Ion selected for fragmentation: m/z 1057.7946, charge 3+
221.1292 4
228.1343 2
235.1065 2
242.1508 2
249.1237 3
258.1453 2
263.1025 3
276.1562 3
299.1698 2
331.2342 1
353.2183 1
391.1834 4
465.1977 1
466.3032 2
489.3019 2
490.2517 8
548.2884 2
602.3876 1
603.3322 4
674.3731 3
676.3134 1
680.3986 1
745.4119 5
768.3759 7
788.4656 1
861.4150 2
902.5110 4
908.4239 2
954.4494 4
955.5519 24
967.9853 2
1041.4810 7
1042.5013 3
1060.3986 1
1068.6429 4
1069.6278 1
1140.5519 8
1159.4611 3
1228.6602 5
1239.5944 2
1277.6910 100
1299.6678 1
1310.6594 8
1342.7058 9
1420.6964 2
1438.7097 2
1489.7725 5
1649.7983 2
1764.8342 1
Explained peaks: y(3) +ALK (331.2342) | y(5) +GC[Carbamidomethyl] (548.2884) | y(7) +GY (768.3759) | y(8) +W (954.4494) | y(9) +S (1041.4810) | y(10) +V (1140.5519) | y(12) +GI (1310.6594) | y(13) +Q (1438.7097) | b(11) (1060.3986) | b(12) +V (1159.4611) | y(13)-H2O (1420.6964)
Sequence: DSC[Carbamidomethyl]QGDSGGPVVC[Carbamidomethyl]N[Deamidated]GQ[Deamidated]LQGIVSWGYGC[Carbamidomethyl]ALK (confidence 0.55) or DSC[Carbamidomethyl]QGDSGGPVVC[Carbamidomethyl]N[Deamidated]GQLQGIVSWGYGC[Carbamidomethyl]ALK selected as M+1 (confidence 0.25) or none of these (confidence 0.20)
Neutral mass: 3170.362 Da

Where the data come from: The sample is from Mus musculus. Sample conditions: strain: NOD; material: pancreatic islets. Proteins were digested with trypsin. The mass spectrometer used for acquisition was timsTOF. Multiply charged fragments may be listed at their singly charged m/z, since the data were charge-deconvoluted.